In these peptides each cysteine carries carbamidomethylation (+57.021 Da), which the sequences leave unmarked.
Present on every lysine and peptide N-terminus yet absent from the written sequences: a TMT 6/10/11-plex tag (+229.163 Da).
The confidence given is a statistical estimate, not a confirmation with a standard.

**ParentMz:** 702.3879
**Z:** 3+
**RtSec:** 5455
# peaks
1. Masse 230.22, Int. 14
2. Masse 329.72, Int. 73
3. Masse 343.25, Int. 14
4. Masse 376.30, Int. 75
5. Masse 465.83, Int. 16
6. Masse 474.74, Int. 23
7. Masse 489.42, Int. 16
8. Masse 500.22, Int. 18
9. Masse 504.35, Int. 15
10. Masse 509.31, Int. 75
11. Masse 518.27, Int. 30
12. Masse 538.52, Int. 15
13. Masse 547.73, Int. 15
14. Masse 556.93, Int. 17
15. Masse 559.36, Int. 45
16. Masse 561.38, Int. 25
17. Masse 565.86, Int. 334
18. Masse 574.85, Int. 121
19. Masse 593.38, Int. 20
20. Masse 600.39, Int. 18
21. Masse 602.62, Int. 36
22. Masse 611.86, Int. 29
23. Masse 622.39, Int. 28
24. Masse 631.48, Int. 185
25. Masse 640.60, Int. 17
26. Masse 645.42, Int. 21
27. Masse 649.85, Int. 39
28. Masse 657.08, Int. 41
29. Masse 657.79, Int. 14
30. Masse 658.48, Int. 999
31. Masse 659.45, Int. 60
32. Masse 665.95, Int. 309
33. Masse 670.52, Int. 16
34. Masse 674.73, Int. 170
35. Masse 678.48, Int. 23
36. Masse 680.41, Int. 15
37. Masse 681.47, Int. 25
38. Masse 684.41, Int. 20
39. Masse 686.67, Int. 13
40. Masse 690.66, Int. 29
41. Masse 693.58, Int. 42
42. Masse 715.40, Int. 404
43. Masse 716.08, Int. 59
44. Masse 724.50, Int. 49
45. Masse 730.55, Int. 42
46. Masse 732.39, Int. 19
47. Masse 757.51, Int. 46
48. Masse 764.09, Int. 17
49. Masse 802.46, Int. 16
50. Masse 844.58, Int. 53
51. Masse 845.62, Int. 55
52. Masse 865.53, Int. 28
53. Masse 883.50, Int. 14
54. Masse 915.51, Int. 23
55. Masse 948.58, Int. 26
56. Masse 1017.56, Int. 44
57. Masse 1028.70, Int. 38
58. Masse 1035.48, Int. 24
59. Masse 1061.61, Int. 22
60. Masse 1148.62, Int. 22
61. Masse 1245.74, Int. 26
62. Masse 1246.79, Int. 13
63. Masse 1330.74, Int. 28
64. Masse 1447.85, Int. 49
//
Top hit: ASEGASSESLLSVPGQK 0.99
Calculated mass: 2104.1418 Da | Taxon: Homo sapiens | Order not fixed by the main ion series: A1-A5, S7-E8
Assigned peaks: 376.30 = y1+, 504.35 = y2+, 561.38 = y3+, 658.48 = y4+, 329.72 = y4++, 757.51 = y5+, 844.58 = y6+, 645.42 = b5+, 732.39 = b6+, 948.58 = b8+, 474.74 = b8++, 1035.48 = b9+, 518.27 = b9++, 1148.62 = b10+, 574.85 = b10++, 631.48 = b11++, 674.73 = b12++, 1447.85 = b13+, 724.50 = b13++, 865.53 = b16++, 678.48 = y11-H2O++, 1017.56 = b9-H2O+, 509.31 = b9-H2O++, 565.86 = b10-H2O++, 622.39 = b11-H2O++, 1330.74 = b12-H2O+, 665.95 = b12-H2O++, 715.40 = b13-H2O++, 659.45 = y4+ isotope

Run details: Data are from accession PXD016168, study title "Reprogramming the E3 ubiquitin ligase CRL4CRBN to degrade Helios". Sample origin: Homo sapiens. Sample details: run type: fraction series; strain: Jurkat; material: cells; health: T-cell acute lymphoblastic leukemia cell line; time: 4 hours; tmt channels: vehicle (DMSO) x3, ALV1 1 µM, ALV2 1 µM; fraction: 16. The proteins were cleaved with trypsin. The mass spectrometer used was Orbitrap Fusion Lumos, with CID as the fragmentation method. Fragment masses are of low resolution, good to about 0.5 m/z.